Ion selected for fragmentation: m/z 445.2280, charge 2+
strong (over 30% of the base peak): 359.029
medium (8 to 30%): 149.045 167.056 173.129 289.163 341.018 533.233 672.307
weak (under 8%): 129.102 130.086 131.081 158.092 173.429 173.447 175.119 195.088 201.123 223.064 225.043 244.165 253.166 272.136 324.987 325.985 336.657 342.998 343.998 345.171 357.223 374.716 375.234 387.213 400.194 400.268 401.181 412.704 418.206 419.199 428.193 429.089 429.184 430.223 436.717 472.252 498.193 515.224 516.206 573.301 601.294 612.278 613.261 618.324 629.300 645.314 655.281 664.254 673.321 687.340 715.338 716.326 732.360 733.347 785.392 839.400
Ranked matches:
#1 SLRDENR, 0.98
PTMs: none
Monoisotopic mass: 888.4413 Da
Precursor error: +0.1 ppm
Matched intensity: 34%
Bonds covered: 5 of 6
Measured neutral mass: 888.441 Da
What each peak is: 173.129 -> a2 | 672.307 -> y5-NH3 | 533.233 -> y4 | 289.163 -> y2 | 175.119 -> y1 | 601.294 -> b5 | 418.206 -> y3 | 715.338 -> b6 | 573.301 -> a5 | 472.252 -> b4 | 436.717 -> precursor-NH3(2+) | 272.136 -> y2-NH3 | 201.123 -> b2 | 401.181 -> y3-NH3 | 516.206 -> y4-NH3 | 785.392 -> y6-NH3 | 158.092 -> y1-NH3 | 687.340 -> a6 | 400.194 -> y3-H2O | 336.657 -> y5-NH3(2+) | 515.224 -> y4-H2O | 357.223 -> b3 | 345.171 -> y5(2+)

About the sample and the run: Sample organism: Mus musculus. Recorded for this sample: material: testis lysate; treatment: SLX/SLXL1 antibody immunoprecipitation. The enzyme used for digestion was trypsin. MS2 fragmentation method: HCD.